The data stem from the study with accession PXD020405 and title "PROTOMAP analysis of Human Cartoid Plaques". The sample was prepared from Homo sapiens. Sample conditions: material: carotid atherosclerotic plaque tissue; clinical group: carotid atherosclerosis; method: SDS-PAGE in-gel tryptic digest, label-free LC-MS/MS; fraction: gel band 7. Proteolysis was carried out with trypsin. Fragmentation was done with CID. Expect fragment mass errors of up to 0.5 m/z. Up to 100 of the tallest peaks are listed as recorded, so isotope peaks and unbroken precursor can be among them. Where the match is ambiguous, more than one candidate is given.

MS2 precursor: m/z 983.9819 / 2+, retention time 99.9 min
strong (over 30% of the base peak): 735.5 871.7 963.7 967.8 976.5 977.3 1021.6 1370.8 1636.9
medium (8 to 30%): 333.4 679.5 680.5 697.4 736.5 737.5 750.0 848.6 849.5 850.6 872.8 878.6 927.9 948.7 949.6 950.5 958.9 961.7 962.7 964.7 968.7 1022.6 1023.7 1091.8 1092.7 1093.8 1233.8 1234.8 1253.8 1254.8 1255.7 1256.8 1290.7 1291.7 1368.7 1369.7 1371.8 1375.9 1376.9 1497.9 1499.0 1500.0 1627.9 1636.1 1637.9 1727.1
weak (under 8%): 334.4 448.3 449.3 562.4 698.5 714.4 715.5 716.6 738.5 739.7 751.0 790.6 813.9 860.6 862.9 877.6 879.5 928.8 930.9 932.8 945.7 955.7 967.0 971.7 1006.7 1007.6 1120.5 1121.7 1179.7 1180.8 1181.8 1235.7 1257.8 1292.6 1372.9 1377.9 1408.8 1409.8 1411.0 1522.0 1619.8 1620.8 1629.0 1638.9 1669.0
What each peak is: [(333.4, "y3"), (448.3, "y4"), (697.4, "b6-NH3"), (698.5, "b6-NH3 13C"), (714.4, "b6"), (735.5, "y6"), (848.6, "y7"), (849.5, "a7"), (961.7, "y8"), (1253.8, "y10"), (1368.7, "y11")]
Top candidate: NLNEKDYELLC(+71.04)LDGTR - 40%